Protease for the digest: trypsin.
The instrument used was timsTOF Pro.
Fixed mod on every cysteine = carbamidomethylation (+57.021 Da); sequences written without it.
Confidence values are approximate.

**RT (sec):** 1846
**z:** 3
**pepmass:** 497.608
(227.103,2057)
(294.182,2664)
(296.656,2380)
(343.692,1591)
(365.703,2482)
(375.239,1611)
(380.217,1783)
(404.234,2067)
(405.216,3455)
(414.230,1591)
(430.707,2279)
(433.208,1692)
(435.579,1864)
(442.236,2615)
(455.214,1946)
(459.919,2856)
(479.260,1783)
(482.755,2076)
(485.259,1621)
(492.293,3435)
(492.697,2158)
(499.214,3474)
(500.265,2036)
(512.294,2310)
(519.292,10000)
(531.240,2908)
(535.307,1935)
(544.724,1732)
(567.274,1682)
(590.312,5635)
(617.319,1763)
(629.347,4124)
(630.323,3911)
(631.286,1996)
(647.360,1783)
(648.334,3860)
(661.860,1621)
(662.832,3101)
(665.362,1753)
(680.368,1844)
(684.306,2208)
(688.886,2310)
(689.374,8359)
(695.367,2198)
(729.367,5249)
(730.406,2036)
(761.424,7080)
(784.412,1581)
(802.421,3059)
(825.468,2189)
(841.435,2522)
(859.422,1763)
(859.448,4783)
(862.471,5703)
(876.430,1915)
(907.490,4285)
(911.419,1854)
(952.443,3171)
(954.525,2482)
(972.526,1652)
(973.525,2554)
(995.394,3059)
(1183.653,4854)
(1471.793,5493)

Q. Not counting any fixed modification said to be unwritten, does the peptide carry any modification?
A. No, there is none to report.

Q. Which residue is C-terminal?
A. K, lysine.

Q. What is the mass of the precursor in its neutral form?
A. The m/z less the proton mass (1.00728), all multiplied by 3, is 1489.802 Da.

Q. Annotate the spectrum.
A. y(2) = 294.182, y(4) = 519.292, y(5) = 648.334, y(6) = 761.424, y(7) = 862.471, y(8)²⁺ = 500.265, y(10) = 1183.653, y(12)²⁺ = 689.374, b(5) = 492.293, b(6) = 629.347, b(7) = 730.406, b(7)²⁺ = 365.703, b(9) = 972.526, y(3)-NH3 = 405.216, y(5)-H2O = 630.323, y(12)-H2O²⁺ = 680.368, b(8)-H2O = 825.468, b(9)-H2O = 954.525, b(11)-H2O²⁺ = 590.312, int. EP = 227.103

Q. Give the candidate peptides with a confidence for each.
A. IGHALHTLEPQFK
Certainty: 99%

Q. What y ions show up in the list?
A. y2, y4, y5, y6, y7, y8, y10 and y12.

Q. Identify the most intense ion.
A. m/z 519.292 is labelled y(4), which refers to the last 4 residues (PQFK), charge 1+.

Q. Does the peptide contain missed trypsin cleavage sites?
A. No site was missed.